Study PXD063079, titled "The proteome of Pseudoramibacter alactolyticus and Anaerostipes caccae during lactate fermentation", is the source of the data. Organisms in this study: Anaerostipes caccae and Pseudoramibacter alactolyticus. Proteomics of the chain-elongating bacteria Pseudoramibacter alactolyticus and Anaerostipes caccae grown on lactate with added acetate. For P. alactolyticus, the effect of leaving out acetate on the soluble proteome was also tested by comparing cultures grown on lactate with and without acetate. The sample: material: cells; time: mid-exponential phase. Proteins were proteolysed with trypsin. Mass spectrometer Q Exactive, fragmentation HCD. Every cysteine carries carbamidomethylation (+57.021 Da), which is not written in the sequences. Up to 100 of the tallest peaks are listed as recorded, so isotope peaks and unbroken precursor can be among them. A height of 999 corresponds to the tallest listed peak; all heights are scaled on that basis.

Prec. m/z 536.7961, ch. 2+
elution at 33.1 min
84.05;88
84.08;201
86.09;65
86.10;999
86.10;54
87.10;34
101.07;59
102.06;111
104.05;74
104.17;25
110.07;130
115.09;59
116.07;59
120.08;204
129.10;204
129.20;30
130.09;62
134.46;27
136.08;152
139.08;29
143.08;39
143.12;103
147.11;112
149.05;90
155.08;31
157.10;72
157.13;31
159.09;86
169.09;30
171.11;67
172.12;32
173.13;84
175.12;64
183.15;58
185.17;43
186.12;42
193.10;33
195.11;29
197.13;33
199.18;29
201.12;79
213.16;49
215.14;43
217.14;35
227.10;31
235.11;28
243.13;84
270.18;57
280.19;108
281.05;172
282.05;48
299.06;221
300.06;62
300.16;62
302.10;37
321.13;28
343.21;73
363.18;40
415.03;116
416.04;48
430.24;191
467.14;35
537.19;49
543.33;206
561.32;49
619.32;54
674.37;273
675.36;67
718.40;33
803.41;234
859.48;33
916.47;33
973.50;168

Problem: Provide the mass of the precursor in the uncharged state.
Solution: 1071.578 Da. Working: subtract the proton mass 1.00728 from the m/z, then multiply by 2.

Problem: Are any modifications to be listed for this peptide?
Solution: Negative.

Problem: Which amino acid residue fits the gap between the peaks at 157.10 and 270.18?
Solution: A gap of 113.08 fits leucine or isoleucine (L/I), residue mass 113.08.

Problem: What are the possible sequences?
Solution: VGLEMLSPAR
Assignment confidence: 99%

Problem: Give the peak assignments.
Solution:
175.12: y1
343.21: y3
430.24: y4
543.33: y5
674.37: y6
803.41: y7
973.50: y9
157.10: b2
270.18: b3
129.10: a2
143.12: int. GL-CO
171.11: int. GL
173.13: int. LS-CO
201.12: int. LS
215.14: int. LE-CO
243.13: int. LE
300.16: int. GLE
84.05: imm(E-H2O)
86.10: imm(L/I)
102.06: imm(E)
104.05: imm(M)
87.10: imm(L/I) isotope

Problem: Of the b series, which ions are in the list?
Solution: b2 and b3.

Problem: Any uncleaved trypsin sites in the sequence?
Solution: There are none.

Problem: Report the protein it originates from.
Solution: Electron transfer flavoprotein FAD-binding domain protein (etfA, B0MCQ6, Anaerostipes caccae), residues 33 to 42.